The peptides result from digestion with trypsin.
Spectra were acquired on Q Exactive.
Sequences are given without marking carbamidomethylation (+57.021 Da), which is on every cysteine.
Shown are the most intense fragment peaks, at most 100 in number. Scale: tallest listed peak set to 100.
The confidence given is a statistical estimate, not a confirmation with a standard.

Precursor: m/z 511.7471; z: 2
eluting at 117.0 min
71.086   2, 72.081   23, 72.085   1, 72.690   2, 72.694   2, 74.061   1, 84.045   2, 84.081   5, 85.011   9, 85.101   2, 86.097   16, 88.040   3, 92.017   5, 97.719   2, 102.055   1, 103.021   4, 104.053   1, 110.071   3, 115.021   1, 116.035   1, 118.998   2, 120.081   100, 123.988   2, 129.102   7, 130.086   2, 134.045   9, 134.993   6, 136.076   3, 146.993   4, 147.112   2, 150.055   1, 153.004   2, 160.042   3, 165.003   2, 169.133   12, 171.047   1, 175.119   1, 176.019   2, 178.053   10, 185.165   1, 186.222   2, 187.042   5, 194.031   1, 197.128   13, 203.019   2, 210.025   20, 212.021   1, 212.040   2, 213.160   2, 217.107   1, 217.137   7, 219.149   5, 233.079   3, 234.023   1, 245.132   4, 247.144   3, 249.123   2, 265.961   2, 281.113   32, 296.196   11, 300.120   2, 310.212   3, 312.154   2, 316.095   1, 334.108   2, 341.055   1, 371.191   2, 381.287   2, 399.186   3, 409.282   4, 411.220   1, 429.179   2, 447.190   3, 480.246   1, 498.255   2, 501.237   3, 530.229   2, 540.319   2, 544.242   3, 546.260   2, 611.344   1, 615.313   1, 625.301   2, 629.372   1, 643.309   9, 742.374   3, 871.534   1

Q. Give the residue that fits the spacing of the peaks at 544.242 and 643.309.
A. Taking the difference yields 99.067, in agreement with valine (V), residue mass 99.068.

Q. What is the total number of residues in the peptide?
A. Length: 9 residues.

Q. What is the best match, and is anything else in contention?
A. LMSDPVVFD (0.99)

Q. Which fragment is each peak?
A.
imm V: 72.081
imm L/I: 86.097
imm D: 88.040
imm M: 104.053
y1-H2O: 116.035
imm F: 120.081
y1: 134.045
internal-PV-CO: 169.133
internal-PV: 197.128
a2: 217.137
internal-VF-CO: 219.149
b2: 245.132
internal-VF: 247.144
y2: 281.113
internal-PVV: 296.196
internal-SDP: 300.120
internal-DPV: 312.154
internal-MSD-H2O: 316.095
internal-MSD: 334.108
internal-SDPV: 399.186
internal-DPVV: 411.220
b4-H2O: 429.179
b4: 447.190
b5: 544.242
a6: 615.313
b6-H2O: 625.301
b6: 643.309
b7: 742.374

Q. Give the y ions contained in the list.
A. y1 and y2.

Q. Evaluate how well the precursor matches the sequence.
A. The calculated m/z comes out at 511.7468, for an error of +0.6 ppm.

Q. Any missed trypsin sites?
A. The peptide contains none.